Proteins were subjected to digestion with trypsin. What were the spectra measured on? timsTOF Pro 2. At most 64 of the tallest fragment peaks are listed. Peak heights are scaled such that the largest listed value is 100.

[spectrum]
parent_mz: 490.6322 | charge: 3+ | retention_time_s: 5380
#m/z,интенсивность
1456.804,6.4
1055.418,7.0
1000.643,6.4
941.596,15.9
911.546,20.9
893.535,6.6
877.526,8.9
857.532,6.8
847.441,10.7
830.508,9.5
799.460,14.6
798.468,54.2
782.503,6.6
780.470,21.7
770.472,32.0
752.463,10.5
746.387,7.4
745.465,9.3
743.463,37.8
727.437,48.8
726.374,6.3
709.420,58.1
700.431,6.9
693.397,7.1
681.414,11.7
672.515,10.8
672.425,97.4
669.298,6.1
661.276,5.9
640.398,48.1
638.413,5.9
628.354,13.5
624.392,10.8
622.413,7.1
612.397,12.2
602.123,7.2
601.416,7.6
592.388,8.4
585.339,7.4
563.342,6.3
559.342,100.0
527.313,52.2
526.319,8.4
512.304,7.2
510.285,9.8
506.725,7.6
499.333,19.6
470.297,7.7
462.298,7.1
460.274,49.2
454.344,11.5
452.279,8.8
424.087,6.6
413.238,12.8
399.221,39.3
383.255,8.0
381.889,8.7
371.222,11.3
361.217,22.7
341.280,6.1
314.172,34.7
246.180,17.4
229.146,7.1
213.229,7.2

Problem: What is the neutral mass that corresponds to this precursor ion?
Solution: (m/z − 1.00728) × 3 = 1468.875 Da.

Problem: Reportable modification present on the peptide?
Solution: No, there is none to report.

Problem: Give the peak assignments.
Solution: y2 = 246.180; int. VVD = 314.172; int. LVEG = 399.221; int. VVDV = 413.238; b4-H2O = 452.279; y4 = 460.274; b4 = 470.297; b5-NH3 = 510.285; b5 = 527.313; y5 = 559.342; b6 = 640.398; y6 = 672.425; b7-H2O = 709.420; b7 = 727.437; y7 = 743.463; a8 = 770.472; b8 = 798.468; b9-H2O = 893.535; b9 = 911.546

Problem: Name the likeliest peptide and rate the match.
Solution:
  KLVEGLSALVVDVK	99%

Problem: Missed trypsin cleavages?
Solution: Count: 1. Location: after K1.

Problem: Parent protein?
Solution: Thymidine phosphorylase (TYMP, P19971), residues 222 to 235.

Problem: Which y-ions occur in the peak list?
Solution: y2, y4, y5, y6 and y7.

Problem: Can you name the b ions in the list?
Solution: b4, b5, b6, b7, b8 and b9.